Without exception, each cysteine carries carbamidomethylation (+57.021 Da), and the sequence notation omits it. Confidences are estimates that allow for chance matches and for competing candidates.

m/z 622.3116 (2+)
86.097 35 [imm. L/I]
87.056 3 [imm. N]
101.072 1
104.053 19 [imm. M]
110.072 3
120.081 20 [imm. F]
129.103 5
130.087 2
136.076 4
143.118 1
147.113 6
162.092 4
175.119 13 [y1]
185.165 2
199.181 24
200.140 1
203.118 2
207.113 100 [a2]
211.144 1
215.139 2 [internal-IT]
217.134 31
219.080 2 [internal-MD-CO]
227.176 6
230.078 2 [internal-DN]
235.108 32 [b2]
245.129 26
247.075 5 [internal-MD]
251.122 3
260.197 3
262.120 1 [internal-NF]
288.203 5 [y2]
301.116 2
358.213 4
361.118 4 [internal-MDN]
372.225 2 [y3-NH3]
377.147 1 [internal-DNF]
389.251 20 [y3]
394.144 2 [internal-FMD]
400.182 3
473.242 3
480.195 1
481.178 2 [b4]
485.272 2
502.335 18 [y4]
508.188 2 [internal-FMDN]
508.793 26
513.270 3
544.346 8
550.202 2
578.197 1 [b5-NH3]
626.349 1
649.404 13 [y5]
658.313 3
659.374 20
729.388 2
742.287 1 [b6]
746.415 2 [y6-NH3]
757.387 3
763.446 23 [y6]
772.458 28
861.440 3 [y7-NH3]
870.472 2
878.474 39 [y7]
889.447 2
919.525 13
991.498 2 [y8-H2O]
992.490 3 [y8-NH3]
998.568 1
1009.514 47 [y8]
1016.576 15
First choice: SFMDNFITIR, probability 99%
Modified residues: none | Formula: C56H86N14O16S | Theoretical neutral mass: 1242.6067 Da | Precursor mass error: +1.6 ppm | Share of listed intensity explained: 61% | Bonds covered: 8 of 9 | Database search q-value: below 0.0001 | Source protein: Uroporphyrinogen-III C-methyltransferase (hemX, A0A6L9JIF1)
Likely co-fragmented peptide: LIPFLDGQVIK, charge 2, m/z 621.88; its peaks: y1 = 147.11; b2 = 227.18; y2 = 260.20; y5 = 544.35; y6 = 659.37; y7 = 772.46; y8 = 919.53; y9 = 1016.58

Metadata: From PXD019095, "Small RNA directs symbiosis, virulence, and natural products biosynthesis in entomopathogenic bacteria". Biological source: Photorhabdus laumondii. enzyme=trypsin. Spectra were acquired on Q Exactive.